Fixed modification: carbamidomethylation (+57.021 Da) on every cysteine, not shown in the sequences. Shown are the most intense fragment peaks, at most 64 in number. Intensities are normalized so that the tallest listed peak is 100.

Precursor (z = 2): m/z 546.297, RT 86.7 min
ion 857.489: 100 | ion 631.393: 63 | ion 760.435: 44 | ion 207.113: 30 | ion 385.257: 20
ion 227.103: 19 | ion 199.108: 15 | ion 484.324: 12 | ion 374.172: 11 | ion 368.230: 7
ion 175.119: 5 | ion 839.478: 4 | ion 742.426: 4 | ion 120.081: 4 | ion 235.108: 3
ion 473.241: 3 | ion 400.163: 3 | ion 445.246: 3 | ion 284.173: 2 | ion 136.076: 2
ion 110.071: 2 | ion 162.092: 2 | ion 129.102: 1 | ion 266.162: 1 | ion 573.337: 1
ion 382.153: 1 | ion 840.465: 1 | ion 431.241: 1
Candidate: SFPEFVPLR (prob. 99%)
Modified residues: none
Chemical formula: C53H78N12O13
Explained intensity: 94%
Bonds covered: 6 of 8
Stretches of unproven order: S1-F2, P7-L8
What each peak is: 857.489 is y7, 631.393 is y5, 760.435 is y6, 207.113 is a2, 385.257 is y3, 227.103 is PE internal, 199.108 is PE-CO internal, 484.324 is y4, 374.172 is FPE internal, 368.230 is y3-NH3, 175.119 is y1, 839.478 is y7-H2O, 742.426 is y6-H2O, 120.081 is F immonium, 235.108 is b2, 473.241 is PEFV internal, 840.465 is y7-NH3

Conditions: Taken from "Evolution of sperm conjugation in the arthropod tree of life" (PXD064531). Conditions of this sample: organism: Cuerna striata; material: spermatostyles (pooled from several males); extract: SDS-PAGE gel slice, in-gel tryptic digest; fraction: gel slice 3. Digestion: trypsin. Spectra were acquired on Orbitrap Fusion Lumos.